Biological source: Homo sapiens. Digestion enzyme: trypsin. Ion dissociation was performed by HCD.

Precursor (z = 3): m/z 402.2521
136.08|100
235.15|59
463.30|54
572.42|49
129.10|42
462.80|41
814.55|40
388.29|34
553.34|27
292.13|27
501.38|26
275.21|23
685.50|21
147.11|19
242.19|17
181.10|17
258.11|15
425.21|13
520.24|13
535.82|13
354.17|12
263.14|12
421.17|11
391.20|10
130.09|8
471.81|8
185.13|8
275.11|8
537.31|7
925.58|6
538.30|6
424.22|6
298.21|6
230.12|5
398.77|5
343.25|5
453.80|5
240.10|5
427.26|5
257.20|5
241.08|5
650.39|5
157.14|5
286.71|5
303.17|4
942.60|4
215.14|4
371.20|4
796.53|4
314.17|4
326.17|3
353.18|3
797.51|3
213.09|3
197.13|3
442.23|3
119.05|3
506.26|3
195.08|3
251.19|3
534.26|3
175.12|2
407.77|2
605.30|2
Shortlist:
  VYQEIAILKK	almost certain
Modifications: none
Elemental formula: C57H97N13O15
Calculated monoisotopic mass: 1203.7227 Da
Precursor error: +9.7 ppm
Cleavages seen: 9 of 9
Explained peaks:
136.08|100 (Imm-Y)
235.15|59 (a_2)
463.30|54 (y_8-17^2+)
572.42|49 (y_5)
129.10|42 (y_1-18)
462.80|41 (y_8-18^2+)
814.55|40 (y_7)
388.29|34 (y_3)
553.34|27 (y_9^2+)
292.13|27 (int YQ)
501.38|26 (y_4)
275.21|23 (y_2)
685.50|21 (y_6)
147.11|19 (y_1)
242.19|17 (int LK)
181.10|17 (n/a)
258.11|15 (int QE)
425.21|13 (n/a)
520.24|13 (b_4)
535.82|13 (n/a)
354.17|12 (n/a)
263.14|12 (b_2)
421.17|11 (int YQE)
391.20|10 (b_3)
130.09|8 (y_1-17)
471.81|8 (y_8^2+)
185.13|8 (int IA)
275.11|8 (n/a)
537.31|7 (n/a)
925.58|6 (y_8-17)
538.30|6 (n/a)
424.22|6 (n/a)
298.21|6 (int IAI)
230.12|5 (int QE-28)
398.77|5 (y_7-18^2+)
343.25|5 (y_6^2+)
453.80|5 (n/a)
240.10|5 (int QE-18)
427.26|5 (int EIAI)
257.20|5 (y_2-18)
241.08|5 (n/a)
650.39|5 (n/a)
157.14|5 (int IA-28)
286.71|5 (y_5^2+)
303.17|4 (n/a)
942.60|4 (y_8)
215.14|4 (n/a)
371.20|4 (int QEI)
796.53|4 (y_7-18)
314.17|4 (int EIA)
326.17|3 (n/a)
353.18|3 (int QEI-18)
797.51|3 (n/a)
213.09|3 (n/a)
197.13|3 (n/a)
442.23|3 (int QEIA)
119.05|3 (n/a)
506.26|3 (n/a)
195.08|3 (n/a)
251.19|3 (y_4^2+)
534.26|3 (int YQEI)
175.12|2 (n/a)
407.77|2 (y_7^2+)
605.30|2 (n/a)